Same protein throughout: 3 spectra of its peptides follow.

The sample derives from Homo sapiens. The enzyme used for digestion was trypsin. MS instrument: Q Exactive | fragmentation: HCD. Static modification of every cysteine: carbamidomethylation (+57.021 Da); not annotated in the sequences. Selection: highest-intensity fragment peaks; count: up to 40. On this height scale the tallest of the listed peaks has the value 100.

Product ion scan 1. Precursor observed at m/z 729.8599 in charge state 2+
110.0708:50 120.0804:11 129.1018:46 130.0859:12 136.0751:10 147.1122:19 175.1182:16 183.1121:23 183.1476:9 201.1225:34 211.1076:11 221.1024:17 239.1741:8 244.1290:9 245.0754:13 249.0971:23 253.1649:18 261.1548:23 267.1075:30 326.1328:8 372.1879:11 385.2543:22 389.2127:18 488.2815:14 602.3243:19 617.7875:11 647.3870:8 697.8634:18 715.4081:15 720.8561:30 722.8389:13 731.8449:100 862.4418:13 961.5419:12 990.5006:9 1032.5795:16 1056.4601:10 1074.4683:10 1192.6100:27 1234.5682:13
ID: EHCASNIYVPIR (firm)
Assignments:
- immonium H, 110.0708
- b2, 267.1075
- precursor-H2O^2, 720.8561
- y10, 1192.6100
- b2-H2O, 249.0971
- y3, 385.2543
- y1, 175.1182
- y9, 1032.5795
- y8, 961.5419
- b9, 1074.4683
- b9-H2O, 1056.4601
- immonium Y, 136.0751
- y5, 647.3870

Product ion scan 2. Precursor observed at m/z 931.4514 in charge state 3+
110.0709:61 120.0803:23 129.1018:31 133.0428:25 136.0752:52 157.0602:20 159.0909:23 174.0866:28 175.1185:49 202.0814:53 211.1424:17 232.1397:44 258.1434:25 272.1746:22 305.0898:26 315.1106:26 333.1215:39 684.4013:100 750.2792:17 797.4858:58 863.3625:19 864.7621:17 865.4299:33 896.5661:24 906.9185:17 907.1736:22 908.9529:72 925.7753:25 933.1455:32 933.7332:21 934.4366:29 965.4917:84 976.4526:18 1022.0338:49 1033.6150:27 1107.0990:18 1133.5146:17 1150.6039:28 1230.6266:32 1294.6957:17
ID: NSMCSGLIISSGYQCTHVLPILEGR (firm)
Assignments:
- y6, 684.4013
- y17^2, 965.4917
- y16^2, 908.9529
- immonium H, 110.0709
- y7, 797.4858
- b2, 202.0814
- immonium Y, 136.0752
- y18^2, 1022.0338
- y1, 175.1185
- y2, 232.1397
- b3, 333.1215
- y15^2, 865.4299
- y22^2, 1230.6266
- y21^2, 1150.6039
- a2, 174.0866
- y9, 1033.6150
- int(CSG), 305.0898
- b3-H2O, 315.1106
- immonium C(cam), 133.0428
- int(SGL), 258.1434
- precursor-NH3^3, 925.7753
- b8, 863.3625
- y20^2, 1107.0990
- b9, 976.4526
- y11, 1294.6957
- b7, 750.2792
- int(LP), 211.1424

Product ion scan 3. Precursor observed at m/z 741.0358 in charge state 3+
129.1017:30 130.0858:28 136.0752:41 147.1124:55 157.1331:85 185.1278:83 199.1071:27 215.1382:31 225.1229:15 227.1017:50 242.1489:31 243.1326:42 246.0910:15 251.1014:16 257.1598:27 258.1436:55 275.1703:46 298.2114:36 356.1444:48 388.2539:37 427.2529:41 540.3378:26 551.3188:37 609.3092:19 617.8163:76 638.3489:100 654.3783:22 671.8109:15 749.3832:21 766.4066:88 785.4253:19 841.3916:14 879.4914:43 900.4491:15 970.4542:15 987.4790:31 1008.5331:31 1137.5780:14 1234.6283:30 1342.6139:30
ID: ALIELNMDSPEELQSYIQK (firm)
Assignments:
- y5, 638.3489
- y6, 766.4066
- a2, 157.1331
- b2, 185.1278
- y10^2, 617.8163
- y1, 147.1124
- y2-NH3, 258.1436
- int(PE), 227.1017
- int(PEE), 356.1444
- y2, 275.1703
- y7, 879.4914
- int(IE), 243.1326
- b4, 427.2529
- immonium Y, 136.0752
- y3, 388.2539
- y4, 551.3188
- b3, 298.2114
- y8, 1008.5331
- int(LQ), 242.1489
- b9, 987.4790
- int(IE-CO), 215.1382
- y1-H2O, 129.1017
- y10, 1234.6283
- b12, 1342.6139
- y1-NH3, 130.0858
- y2-H2O, 257.1598
- int(PE-CO), 199.1071
- b5, 540.3378
- b6, 654.3783
- y6-NH3, 749.3832
- y10-NH3^2, 609.3092
- b7, 785.4253
- int(SY), 251.1014
- int(IE-H2O), 225.1229
- b9-NH3, 970.4542
- b8, 900.4491
- int(NM), 246.0910
- y14^2, 841.3916
- y9, 1137.5780

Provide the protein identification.
Actin-related protein 5 (ACTR5, Q9H9F9).

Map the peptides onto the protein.
NSMCSGLIISSGYQCTHVLPILEGR (178-202), ALIELNMDSPEELQSYIQK (345-363), EHCASNIYVPIR (567-578).

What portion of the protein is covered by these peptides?
9% of the sequence (56 out of 607 residues).